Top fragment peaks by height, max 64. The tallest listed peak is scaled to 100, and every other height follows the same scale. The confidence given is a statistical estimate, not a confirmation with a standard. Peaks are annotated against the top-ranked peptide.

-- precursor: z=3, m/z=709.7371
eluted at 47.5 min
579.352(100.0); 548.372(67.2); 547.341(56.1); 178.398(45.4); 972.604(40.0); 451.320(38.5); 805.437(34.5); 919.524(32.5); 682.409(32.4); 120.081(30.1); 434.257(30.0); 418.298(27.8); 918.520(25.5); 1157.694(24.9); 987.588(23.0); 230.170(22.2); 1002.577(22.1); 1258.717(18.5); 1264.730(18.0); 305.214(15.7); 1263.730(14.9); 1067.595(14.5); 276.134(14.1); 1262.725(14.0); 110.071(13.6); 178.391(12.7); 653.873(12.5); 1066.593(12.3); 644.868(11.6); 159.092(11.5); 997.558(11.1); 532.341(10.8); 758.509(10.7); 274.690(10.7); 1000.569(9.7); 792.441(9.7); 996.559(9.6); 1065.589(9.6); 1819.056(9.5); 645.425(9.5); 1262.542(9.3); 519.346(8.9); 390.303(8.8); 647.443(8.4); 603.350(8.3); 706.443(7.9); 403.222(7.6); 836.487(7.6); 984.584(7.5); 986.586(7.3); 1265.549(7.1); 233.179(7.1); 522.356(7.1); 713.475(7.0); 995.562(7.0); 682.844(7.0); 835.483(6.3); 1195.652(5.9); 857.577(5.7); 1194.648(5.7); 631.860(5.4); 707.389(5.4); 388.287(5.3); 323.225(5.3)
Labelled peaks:
120.081 → imm F
274.690 → y2++
305.214 → tag ion
390.303 → a1
418.298 → b1
451.320 → y1
548.372 → y2
706.443 → y4
805.437 → b5
835.483 → y5
918.520 → b6
1065.589 → b7
1066.593 → b7 13C
1067.595 → b7 13C2
Best match: (+304.21)-IGTNDLFQVESAPK(+304.21) - secure
Modifications: a TMTpro tag on the N-terminus and a TMTpro tag on K14
Error: +1.2 ppm
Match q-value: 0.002
From protein: Regulatory protein SIR4 (SIR4, P11978)
Residues: 601-614
Organism: Saccharomyces cerevisiae
Neutral mass: 2126.189 Da
Order taken from the database: G2-D5, Q8-V9, S11-A12

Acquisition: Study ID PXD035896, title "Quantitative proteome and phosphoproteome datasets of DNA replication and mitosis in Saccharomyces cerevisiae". In terms of species, the sample is from Saccharomyces cerevisiae. Sample conditions: strain: W303; material: cells; genotype: wild type; medium: YEPD (yeast extract, peptone, glucose); method: TMT isobaric labelling. Proteins were digested with trypsin. Tandem mass spectra were obtained by HCD.